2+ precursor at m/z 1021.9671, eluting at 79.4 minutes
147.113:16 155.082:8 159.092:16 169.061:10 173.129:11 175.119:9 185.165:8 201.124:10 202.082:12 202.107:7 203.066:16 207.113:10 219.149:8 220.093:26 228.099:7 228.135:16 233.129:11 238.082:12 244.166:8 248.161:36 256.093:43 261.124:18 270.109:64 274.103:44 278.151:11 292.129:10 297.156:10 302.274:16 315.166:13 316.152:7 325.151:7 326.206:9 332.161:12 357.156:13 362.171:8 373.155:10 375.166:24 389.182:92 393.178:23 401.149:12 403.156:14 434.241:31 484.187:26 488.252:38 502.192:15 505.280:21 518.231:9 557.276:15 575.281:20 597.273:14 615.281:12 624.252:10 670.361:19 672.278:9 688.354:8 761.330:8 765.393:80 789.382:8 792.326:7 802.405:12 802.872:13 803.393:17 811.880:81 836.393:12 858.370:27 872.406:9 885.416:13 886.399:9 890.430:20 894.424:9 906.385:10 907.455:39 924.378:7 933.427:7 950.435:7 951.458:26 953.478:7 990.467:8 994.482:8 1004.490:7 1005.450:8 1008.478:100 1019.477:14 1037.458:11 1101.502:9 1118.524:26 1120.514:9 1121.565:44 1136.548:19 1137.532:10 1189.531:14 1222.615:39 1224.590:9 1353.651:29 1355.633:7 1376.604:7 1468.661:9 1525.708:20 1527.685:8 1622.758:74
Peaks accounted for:
- y1, 147.113
- internal PG, 155.082
- imm W, 159.092
- b2-18, 169.061
- internal LGG, 228.135
- internal PY-28, 233.129
- y2, 248.161
- b3-18, 256.093
- internal PY, 261.124
- internal PGD, 270.109
- b3, 274.103
- internal GSF, 292.129
- internal SFP, 332.161
- internal GSFP, 389.182
- internal PGDM, 401.149
- b4-18, 403.156
- y3, 434.241
- y4-17, 488.252
- y4, 505.280
- b5, 518.231
- internal PGDMTL, 615.281
- y6, 765.393
- y15-18^2, 802.872
- y15^2, 811.880
- y16^2, 885.416
- y8, 951.458
- y9-18, 990.467
- y9, 1008.478
- y10, 1121.565
- y11, 1222.615
- y12, 1353.651
- y14, 1525.708
- y15, 1622.758
Best hit: EGSFPGDMTLGGEPYAWTK
Probability: 99%
Modifications: none
Calculated mass: 2041.9091 Da
Bond coverage: 13 of 18
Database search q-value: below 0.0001
Precursor neutral mass: 2041.920 Da

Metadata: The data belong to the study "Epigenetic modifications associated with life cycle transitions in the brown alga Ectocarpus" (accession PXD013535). Sample: Ectocarpus siliculosus. Recorded for this sample: strain: Ec32; material: histones from isolated nuclei; extract: acid-extracted histones, SDS-PAGE gel band, protease digest. The protein sample was treated with trypsin for digestion. The peptide ions were fragmented by HCD; the mass spectrometer was Q Exactive HF-X.